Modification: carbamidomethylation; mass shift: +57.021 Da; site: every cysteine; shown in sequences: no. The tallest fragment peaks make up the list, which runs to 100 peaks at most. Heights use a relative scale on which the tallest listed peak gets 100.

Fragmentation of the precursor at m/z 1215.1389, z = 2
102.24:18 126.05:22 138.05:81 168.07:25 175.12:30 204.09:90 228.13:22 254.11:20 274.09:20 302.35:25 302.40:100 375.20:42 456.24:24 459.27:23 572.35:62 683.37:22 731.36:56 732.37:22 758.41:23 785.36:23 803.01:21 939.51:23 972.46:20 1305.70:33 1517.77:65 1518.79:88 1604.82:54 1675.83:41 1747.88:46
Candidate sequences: {"LNAPSSLAASPDGTLYIADLGNIR": "90%"}
Formula: C106H173N29O36 | Calculated monoisotopic mass: 2428.2598 Da | Error: +1.4 ppm | Explained intensity: 43% | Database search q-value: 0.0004 | Precursor neutral mass: 2428.263 Da | Residues whose order the peaks leave open: L1-N2, A3-L7, P11-D12, G13-I17, A18-D19, G21-I23
Fragment annotation: y1 (175.12) | b2 (228.13) | internal-PSSLA (456.24) | y4 (459.27) | y5 (572.35) | b7 (683.37) | y7 (758.41) | y12 (1305.70) | y14 (1517.77) | y14 iso1 (1518.79) | y15 (1604.82) | y16 (1675.83)

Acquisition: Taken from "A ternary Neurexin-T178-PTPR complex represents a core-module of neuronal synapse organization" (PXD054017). Species listed for the study: Mus musculus and Rattus norvegicus. Sample details: material: brain membrane fraction; treatment: none (input membranes); method: Q Exactive HF-X, HCD top25. The protease used was trypsin. Fragmentation was done with HCD.